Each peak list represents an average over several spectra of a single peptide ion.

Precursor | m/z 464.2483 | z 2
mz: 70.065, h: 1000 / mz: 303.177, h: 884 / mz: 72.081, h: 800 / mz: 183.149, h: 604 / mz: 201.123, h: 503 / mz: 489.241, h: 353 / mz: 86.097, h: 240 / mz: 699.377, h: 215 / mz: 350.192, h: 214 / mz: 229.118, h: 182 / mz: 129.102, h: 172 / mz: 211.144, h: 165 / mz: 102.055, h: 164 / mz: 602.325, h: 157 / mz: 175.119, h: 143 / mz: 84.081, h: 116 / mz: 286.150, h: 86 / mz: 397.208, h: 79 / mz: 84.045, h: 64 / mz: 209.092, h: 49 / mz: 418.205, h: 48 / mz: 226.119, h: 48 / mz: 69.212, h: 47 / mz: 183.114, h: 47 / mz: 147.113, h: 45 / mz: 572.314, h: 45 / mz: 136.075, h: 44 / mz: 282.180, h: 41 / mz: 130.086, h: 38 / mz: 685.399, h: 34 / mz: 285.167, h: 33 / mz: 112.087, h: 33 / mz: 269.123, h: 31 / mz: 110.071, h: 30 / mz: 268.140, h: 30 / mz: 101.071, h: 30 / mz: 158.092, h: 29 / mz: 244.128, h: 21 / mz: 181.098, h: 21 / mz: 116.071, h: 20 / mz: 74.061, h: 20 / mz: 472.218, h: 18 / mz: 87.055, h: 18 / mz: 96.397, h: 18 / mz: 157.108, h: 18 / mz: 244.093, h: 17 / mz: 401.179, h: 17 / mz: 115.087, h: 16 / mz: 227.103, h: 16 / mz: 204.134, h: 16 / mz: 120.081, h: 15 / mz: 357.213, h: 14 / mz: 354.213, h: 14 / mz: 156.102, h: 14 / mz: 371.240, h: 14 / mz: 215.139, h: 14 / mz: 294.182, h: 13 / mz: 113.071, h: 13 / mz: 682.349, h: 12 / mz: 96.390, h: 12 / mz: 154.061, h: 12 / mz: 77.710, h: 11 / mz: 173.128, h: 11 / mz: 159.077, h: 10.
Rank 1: VEPIADQR 0.99
Mods: none
Chemical formula: C39H66N12O14
Monoisotopic mass: 926.4821 Da
Order not fixed by the main ion series: V1-E2
Fragment annotation: 175.119 y1, 303.177 y2, 418.205 y3, 489.241 y4, 602.325 y5, 699.377 y6, 350.192 y6^2, 229.118 b2, 157.108 y1-H2O, 158.092 y1-NH3, 285.167 y2-H2O, 286.150 y2-NH3, 401.179 y3-NH3, 472.218 y4-NH3, 682.349 y6-NH3, 201.123 a2, 183.149 int. PI-CO, 209.092 int. EP-H2O, 211.144 int. PI, 227.103 int. EP, 244.093 int. DQ, 282.180 int. PIA, 397.208 int. PIAD, 70.065 immonium P, 72.081 immonium V, 84.045 immonium E-H2O, 86.097 immonium L/I, 101.071 immonium Q, 102.055 immonium E, 112.087 immonium R-NH3

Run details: The sample derives from Escherichia coli. Fragmentation by HCD.